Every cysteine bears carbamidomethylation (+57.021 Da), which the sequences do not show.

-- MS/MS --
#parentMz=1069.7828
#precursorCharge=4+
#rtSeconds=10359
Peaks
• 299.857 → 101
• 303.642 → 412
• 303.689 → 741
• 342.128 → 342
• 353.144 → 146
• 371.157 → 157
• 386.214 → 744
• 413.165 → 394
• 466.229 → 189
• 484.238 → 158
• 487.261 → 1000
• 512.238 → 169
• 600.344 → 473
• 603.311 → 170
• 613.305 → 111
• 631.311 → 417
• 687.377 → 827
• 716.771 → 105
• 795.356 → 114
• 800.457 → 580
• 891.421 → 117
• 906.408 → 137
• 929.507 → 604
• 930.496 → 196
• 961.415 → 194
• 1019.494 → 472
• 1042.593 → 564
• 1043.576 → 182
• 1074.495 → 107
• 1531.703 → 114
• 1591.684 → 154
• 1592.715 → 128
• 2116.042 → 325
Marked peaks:
342.128 → int(PED)
371.157 → int(PGES)
386.214 → y3
413.165 → int(PEDA)
484.238 → int(PGESI)
487.261 → y4
600.344 → y5
631.311 → int(PGESIF)
687.377 → y6
800.457 → y7
906.408 → b8
929.507 → y8
1019.494 → b9
1042.593 → y9
2116.042 → y18
Proposed peptides:
1) EYSDGIQILPEDAVPGESIFPYLDLDDEIIELSITPNR - 0.90
PTMs: none
Molecular formula: C192H295N43O67
Explained intensity: 68%
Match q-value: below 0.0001

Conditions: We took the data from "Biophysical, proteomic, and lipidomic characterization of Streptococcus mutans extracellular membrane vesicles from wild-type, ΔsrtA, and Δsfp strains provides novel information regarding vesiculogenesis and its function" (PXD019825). The analysed material came from Streptococcus mutans serotype C. Recorded for this sample: material: cytoplasmic membrane; medium: Terleckyj defined medium; genotype: wild type. The protease used was trypsin. Measured on Q Exactive HF.